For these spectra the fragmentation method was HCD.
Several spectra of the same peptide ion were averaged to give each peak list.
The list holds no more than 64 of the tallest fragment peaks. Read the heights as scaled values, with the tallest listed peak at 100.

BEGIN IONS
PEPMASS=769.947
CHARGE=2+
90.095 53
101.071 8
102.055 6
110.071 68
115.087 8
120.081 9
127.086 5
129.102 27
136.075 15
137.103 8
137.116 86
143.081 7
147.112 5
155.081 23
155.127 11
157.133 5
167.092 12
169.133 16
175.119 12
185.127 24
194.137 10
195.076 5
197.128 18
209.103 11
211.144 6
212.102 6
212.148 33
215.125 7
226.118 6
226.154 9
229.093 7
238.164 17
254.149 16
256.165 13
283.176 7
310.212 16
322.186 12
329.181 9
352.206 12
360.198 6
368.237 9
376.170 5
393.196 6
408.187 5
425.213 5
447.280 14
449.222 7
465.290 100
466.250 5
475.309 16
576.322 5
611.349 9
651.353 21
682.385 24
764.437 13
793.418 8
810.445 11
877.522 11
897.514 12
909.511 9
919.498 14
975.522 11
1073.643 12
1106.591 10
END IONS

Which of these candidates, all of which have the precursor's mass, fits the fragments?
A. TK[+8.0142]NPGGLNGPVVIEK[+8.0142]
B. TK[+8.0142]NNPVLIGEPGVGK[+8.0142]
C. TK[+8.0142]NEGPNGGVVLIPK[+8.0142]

Answer: B, TK[+8.0142]NNPVLIGEPGVGK[+8.0142].

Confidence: near certain
Marked peaks: 102.06 = Imm-E, 137.12 = y1-H2O, 155.13 = y1, 194.14 = y2-H2O, 212.15 = y2, 238.16 = b2, 254.15 = int. PGV, 310.21 = int. PVL, 352.21 = b3, 368.24 = y4, 425.21 = int. NNPV, 449.22 = b4-NH3, 465.29 = y5, 466.25 = b4, 576.32 = y6-H2O, 651.35 = y7, 764.44 = y8, 877.52 = y9, 1073.64 = y11